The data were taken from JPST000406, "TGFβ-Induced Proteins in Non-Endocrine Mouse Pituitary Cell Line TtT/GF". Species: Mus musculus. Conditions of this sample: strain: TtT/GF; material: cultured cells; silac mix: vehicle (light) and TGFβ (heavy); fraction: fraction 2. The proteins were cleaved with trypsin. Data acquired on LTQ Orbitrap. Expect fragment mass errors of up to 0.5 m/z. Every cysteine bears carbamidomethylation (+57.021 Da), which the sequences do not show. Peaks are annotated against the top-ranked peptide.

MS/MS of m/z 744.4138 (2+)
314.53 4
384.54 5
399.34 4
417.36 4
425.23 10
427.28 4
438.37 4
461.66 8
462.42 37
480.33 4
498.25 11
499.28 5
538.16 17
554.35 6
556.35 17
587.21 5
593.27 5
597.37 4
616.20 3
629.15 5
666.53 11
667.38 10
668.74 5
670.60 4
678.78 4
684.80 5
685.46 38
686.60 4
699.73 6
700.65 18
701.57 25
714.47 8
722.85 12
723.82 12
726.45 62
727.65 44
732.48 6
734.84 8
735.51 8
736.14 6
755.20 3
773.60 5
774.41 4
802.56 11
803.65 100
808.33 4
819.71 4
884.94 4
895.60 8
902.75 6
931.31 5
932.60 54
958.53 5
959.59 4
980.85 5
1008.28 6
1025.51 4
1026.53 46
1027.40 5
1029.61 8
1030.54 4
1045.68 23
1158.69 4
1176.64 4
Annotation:
- 462.42: y4
- 803.65: y7
- 932.60: y8
- 1045.68: y9
- 1158.69: y10
- 556.35: b5
- 685.46: b6
- 895.60: b8
- 1026.53: b9
- 425.23: b4-H2O
- 1176.64: b11-H2O
- 735.51: precursor-H2O 2+
- 686.60: b6 isotope
- 1027.40: b9 isotope
ID: EAELLEPLMPAIR(+6.02)
Confidence: very high, 99%
Next best: nothing close
Modified residues: a heavy SILAC label on R13
Chemical formula: C60[13C]6H112N16O20S
Matched intensity: 46%
Cleavages seen: 6 of 12
Order not fixed by the main ion series: E1-E3, P7-L8, P10-R13